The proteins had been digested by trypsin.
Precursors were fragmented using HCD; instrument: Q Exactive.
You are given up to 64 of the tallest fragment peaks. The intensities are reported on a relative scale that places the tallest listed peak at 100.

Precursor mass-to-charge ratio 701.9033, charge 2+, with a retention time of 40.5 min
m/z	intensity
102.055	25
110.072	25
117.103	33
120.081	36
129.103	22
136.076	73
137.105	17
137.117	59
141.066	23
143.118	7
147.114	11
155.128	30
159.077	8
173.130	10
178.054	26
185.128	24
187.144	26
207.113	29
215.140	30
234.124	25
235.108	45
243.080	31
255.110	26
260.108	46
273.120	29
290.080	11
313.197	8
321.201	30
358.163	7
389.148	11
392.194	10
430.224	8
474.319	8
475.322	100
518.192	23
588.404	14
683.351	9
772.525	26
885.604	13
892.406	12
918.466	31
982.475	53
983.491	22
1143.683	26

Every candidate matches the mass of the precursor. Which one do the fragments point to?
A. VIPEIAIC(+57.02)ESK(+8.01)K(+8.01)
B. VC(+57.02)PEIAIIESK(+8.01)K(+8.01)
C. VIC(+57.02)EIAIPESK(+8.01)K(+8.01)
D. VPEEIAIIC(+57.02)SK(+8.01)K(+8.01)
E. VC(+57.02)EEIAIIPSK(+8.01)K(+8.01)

E (VC(+57.02)EEIAIIPSK(+8.01)K(+8.01)). b and y ion matches: 1 for A, 3 for B, 1 for C, 1 for D and 9 for E.

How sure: firm
Fragment matches: 155.128 = y1, 475.322 = y4, 588.404 = y5, 772.525 = y7, 885.604 = y8, 1143.683 = y10, 260.108 = b2, 389.148 = b3, 518.192 = b4, 137.117 = y1-H2O, 321.201 = int PSK(+8.01), 102.055 = immonium E